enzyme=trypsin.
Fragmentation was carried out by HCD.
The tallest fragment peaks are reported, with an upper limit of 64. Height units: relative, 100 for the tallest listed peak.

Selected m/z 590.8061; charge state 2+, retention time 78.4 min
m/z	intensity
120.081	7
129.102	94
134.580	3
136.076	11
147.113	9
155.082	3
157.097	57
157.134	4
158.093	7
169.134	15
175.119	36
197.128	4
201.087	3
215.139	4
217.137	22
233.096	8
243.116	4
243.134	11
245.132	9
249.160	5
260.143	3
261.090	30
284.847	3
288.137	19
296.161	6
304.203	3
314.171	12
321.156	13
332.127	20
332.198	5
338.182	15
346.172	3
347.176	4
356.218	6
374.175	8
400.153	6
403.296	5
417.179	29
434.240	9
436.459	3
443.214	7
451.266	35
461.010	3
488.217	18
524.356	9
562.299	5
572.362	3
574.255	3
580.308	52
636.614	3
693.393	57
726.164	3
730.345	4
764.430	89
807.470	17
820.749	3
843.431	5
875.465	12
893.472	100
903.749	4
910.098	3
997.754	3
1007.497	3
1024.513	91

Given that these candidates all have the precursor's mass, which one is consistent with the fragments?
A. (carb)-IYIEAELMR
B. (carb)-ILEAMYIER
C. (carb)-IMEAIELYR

C ((carb)-IMEAIELYR). b and y ions matched: 4 for A, 4 for B and 14 for C.

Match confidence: firm
Assignments:
mz,ion
175.12,y1
338.18,y2
451.27,y3
580.31,y4
693.39,y5
764.43,y6
893.47,y7
1024.51,y8
157.10,b1
288.14,b2
417.18,b3
488.22,b4
730.35,b6
843.43,b7
158.09,y1-NH3
321.16,y2-NH3
434.24,y3-NH3
562.30,y4-H2O
875.47,y7-H2O
129.10,a1
260.14,a2
201.09,internal-EA
215.14,internal-IE-CO
233.10,internal-ME-CO
243.13,internal-IE
261.09,internal-ME
296.16,internal-EAI-H2O
314.17,internal-EAI
332.13,internal-MEA
356.22,internal-IEL
443.21,internal-EAIE
136.08,imm. Y